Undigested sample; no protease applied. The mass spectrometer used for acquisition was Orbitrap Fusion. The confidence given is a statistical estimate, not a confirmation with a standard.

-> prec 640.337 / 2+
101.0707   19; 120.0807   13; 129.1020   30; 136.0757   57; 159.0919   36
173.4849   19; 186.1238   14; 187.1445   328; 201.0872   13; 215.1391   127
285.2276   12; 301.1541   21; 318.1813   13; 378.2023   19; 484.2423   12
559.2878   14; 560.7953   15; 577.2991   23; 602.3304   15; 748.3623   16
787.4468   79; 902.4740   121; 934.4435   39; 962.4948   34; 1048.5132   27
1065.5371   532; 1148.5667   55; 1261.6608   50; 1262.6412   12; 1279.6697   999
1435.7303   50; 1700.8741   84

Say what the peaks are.
318.1813 [y2 +WL], 602.3304 [y5 +LGN], 787.4468 [y7 +GK], 902.4740 [y8 +D], 1065.5371 [y9 +Y], 215.1391 [b2 +TL], 378.2023 [b3 +Y], 962.4948 [b9], 1148.5667 [b10 +W], 1048.5132 [y9-NH3], 187.1445 [a2], 1279.6697 [p], 186.1238 [int. GK], 136.0757 [Imm-Y], 159.0919 [Imm-W]

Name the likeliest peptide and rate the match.
TLYDGKLGNWL 0.99

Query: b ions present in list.
b2, b3, b9 and b10.

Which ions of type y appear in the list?
y2, y5, y7, y8 and y9.

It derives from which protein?
Tight junction protein 2 (TJP2, Q9UDY2), residues 636 to 646.

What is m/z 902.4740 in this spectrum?
Ion: y8. m/z: 902.4740. Corresponds to the last 8 residues (DGKLGNWL), charge 1+.